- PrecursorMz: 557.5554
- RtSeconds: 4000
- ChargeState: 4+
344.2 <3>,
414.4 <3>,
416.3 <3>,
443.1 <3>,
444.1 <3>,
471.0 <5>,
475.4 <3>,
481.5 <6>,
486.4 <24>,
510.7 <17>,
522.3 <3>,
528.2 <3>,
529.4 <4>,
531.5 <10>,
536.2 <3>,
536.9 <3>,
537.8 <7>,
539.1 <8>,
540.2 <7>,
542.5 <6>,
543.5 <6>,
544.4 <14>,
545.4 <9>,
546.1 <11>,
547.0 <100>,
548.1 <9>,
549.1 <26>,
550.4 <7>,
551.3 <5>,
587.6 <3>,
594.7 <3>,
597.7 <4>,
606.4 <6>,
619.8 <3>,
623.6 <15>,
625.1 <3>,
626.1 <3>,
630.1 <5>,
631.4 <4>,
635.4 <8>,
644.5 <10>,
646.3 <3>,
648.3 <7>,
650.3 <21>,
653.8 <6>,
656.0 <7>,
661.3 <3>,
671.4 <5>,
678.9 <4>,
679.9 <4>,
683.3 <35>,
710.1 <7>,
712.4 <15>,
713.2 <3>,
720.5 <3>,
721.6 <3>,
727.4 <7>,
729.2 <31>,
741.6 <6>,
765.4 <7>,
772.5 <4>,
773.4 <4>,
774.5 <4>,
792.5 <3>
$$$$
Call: [Carbamyl]-HVGNKTEC[Carbamidomethyl]ALLGFLLDLKR, medium
Labelled peaks: 683.3 (y18+++), 650.3 (y17+++), 644.5 (y5), 531.5 (y4), 416.3 (y3)

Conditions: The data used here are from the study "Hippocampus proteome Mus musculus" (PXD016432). Sample species: Mus musculus. Enzyme: trypsin. Spectra were acquired by CID fragmentation; the instrument was Orbitrap Fusion ETD. Expect fragment mass errors of up to 0.5 m/z.